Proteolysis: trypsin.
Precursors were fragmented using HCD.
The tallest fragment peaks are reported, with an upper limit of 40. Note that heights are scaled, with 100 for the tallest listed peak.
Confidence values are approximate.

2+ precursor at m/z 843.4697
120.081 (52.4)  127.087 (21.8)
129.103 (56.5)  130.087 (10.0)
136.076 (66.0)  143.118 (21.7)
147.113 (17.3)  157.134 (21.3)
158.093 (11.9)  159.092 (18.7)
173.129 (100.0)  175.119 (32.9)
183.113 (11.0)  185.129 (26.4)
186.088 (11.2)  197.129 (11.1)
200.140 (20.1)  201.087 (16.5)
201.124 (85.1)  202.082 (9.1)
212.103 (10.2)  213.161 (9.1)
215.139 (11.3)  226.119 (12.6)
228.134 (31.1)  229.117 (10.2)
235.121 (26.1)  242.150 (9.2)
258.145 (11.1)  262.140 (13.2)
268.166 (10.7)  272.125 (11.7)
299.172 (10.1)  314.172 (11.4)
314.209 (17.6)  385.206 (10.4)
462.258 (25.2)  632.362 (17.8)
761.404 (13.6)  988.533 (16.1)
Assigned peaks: 147.113 (y1), 262.140 (y2), 462.258 (y4), 632.362 (y6), 761.404 (y7), 988.533 (y9), 201.124 (b2), 314.209 (b3), 129.103 (y1-H2O), 130.087 (y1-NH3), 183.113 (b2-H2O), 173.129 (a2), 258.145 (internal-GLS), 272.125 (internal-AEA), 299.172 (internal-AIN), 314.172 (internal-LAE), 385.206 (internal-LAEA)
Proposed sequence: TVLAEAINIEGLSLDK, almost certain
Formula: C74H128N18O26; Error: +0.1 ppm